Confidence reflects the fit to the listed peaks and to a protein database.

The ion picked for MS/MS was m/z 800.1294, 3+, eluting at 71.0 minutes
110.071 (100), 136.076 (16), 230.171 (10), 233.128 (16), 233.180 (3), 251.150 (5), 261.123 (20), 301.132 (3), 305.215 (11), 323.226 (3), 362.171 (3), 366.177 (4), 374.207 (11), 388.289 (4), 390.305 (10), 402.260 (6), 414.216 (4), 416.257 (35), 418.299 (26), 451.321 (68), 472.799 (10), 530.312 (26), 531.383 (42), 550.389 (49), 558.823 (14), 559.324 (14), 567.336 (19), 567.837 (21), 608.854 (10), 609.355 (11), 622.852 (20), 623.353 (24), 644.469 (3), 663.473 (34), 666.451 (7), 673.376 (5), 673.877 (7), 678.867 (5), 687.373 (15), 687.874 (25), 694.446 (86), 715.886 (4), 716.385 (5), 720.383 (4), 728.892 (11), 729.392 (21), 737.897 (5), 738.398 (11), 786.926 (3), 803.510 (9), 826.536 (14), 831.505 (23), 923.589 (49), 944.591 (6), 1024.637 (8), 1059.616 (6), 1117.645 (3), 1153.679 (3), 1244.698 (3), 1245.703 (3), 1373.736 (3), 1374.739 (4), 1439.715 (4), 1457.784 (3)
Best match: (+304.21)-IIYHLDGQETPYLVK(+304.21) isolated at M+1
Probability correct: 90%
Theoretical neutral mass: 2396.3601 Da; Intensity explained: 87%; Cleavages seen: 14 of 14; Measured neutral mass: 2397.366 Da (M+1 peak); Stretches of unproven order: none
Peak assignments: 110.071 imm(H) | 694.446 b3+ | 451.321 y1+ | 550.389 y2+ | 923.589 y5+ | 531.383 b2+ | 416.257 b4++ | 663.473 y3+ | 418.299 b1+ | 530.312 b6++ | 687.874 b9++ iso1 | 623.353 b8++ iso1 | 831.505 b4+ | 729.392 b10-H2O++ iso1 | 622.852 b8++ | 261.123 int. PY | 136.076 imm(Y) | 233.128 int. PY-CO | 687.373 b9++ | 559.324 b7++ iso1 | 826.536 y4+ | 558.823 b7++ | 738.398 b10++ iso1 | 374.207 int. PYL | 728.892 b10-H2O++ | 305.215 tag ion | 390.305 a1+ | 472.799 b5++ | 803.510 a4+ | 1024.637 y6+ | 666.451 a3+ | 944.591 b5+ | 1059.616 b6+ | 678.867 b9-NH3++ | 737.897 b10++ | 251.150 int. HL | 366.177 int. HLD | 1374.739 b9+ iso1 | 414.216 int. IYH | 362.171 int. TPY | 1245.703 b8+ iso1 | 301.132 int. YH | 1244.698 b8+ | 1373.736 b9+ | 1153.679 y7+

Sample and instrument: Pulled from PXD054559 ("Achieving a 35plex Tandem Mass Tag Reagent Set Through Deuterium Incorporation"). Source species: Homo sapiens. Conditions of this sample: material: cells. Digestion protease: trypsin. The fragmentation method was HCD.